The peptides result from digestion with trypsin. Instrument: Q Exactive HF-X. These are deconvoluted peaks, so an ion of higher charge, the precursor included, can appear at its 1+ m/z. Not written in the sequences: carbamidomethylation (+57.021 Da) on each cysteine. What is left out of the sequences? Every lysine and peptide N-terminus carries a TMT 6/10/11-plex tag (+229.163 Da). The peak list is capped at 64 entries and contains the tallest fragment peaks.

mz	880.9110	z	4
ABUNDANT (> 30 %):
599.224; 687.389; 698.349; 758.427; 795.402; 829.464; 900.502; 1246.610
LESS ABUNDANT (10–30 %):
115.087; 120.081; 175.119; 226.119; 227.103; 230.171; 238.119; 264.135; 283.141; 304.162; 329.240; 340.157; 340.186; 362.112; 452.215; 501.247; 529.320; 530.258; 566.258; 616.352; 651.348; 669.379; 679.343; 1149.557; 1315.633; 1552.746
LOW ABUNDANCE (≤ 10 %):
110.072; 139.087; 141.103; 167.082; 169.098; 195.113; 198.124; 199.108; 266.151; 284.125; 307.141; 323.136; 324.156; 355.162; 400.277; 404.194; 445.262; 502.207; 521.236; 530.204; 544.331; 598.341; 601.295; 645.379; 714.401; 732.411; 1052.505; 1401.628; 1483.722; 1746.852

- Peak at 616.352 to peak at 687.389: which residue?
  The two peaks differ by 71.037; this matches alanine (A), residue mass 71.037.

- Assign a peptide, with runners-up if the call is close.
  VAESAAAAPQGGPELPPS(ph)PAS(ph)PPEQPPAPEER
Reliability: confident, 99%

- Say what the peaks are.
  y7+ = 795.402 | b6+ = 758.427 | b7+ = 829.464 | b8+ = 900.502 | y11+ = 1246.610 | b5+ = 687.389 | y6+ = 698.349 | y4+ = 530.258 | PQ internal = 226.119 | PE internal = 227.103 | PPS(ph) internal = 362.112 | b5-H2O+ = 669.379 | y2+ = 304.162 | y1+ = 175.119 | y10+ = 1149.557 | b4+ = 616.352 | PQG internal = 283.141 | b3+ = 529.320 | cleaved tag = 230.171 | PQGGPE internal = 566.258 | b1+ = 329.240 | y12-H3PO4+ = 1315.633 | PEL internal = 340.186 | PPEQ internal = 452.215 | GPE internal = 284.125 | b4-H2O+ = 598.341 | PEQ internal = 355.162 | b2+ = 400.277 | PP internal = 195.113 | y14-H3PO4+ = 1483.722 | PE-CO internal = 199.108 | AP internal = 169.098 | PPA internal = 266.151 | PPE internal = 324.156 | PQ-CO internal = 198.124 | y9+ = 1052.505 | AP-CO internal = 141.103 | y5+ = 601.295 | PPS(ph)PA internal = 530.204